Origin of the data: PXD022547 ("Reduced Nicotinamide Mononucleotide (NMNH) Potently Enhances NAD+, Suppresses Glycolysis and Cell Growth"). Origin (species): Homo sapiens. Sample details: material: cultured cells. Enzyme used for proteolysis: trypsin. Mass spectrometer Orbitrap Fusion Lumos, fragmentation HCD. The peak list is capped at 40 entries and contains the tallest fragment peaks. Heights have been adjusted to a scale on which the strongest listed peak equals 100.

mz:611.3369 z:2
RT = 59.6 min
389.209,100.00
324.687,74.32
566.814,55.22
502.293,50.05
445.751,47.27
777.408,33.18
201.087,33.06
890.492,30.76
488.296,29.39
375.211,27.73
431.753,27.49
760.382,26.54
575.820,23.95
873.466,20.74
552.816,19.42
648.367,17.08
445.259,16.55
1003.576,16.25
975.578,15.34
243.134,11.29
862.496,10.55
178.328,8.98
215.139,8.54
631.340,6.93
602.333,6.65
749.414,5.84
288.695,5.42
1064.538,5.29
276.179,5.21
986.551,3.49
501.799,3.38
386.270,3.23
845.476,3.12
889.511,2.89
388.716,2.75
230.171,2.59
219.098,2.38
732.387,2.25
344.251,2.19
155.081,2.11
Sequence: [+229.1629]-RFDEILEA
Certainty: secure, 99%
Molecular formula: C52[13C]4H89N12[15N]O17
Calculated mass: 1220.6604 Da
Error: -0.9 ppm
Share of listed intensity explained: 66%
Backbone bonds with an ion: 6 of 7
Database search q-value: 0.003
Taxon: Homo sapiens
Neutral mass: 1220.659 Da
Peptide ends: one end was not made by the enzyme
Identified fragments:
389.209,100.00 <b4++>
324.687,74.32 <?>
566.814,55.22 <b7++>
502.293,50.05 <b6++>
445.751,47.27 <b5++>
777.408,33.18 <b4>
201.087,33.06 <y2-H2O>
890.492,30.76 <b5>
488.296,29.39 <?>
375.211,27.73 <?>
431.753,27.49 <?>
760.382,26.54 <b4-NH3>
575.820,23.95 <?>
873.466,20.74 <b5-NH3>
552.816,19.42 <?>
648.367,17.08 <b3>
445.259,16.55 <?>
1003.576,16.25 <b6>
975.578,15.34 <a6>
243.134,11.29 <internal EI>
862.496,10.55 <a5>
178.328,8.98 <?>
215.139,8.54 <internal EI-CO>
631.340,6.93 <b3-NH3>
602.333,6.65 <p-H2O++>
749.414,5.84 <a4>
288.695,5.42 <?>
1064.538,5.29 <?>
276.179,5.21 <?>
986.551,3.49 <b6-NH3>
501.799,3.38 <?>
386.270,3.23 <b1>
845.476,3.12 <?>
889.511,2.89 <?>
388.716,2.75 <?>
230.171,2.59 <tag ion>
219.098,2.38 <y2>
732.387,2.25 <?>
344.251,2.19 <?>
155.081,2.11 <?>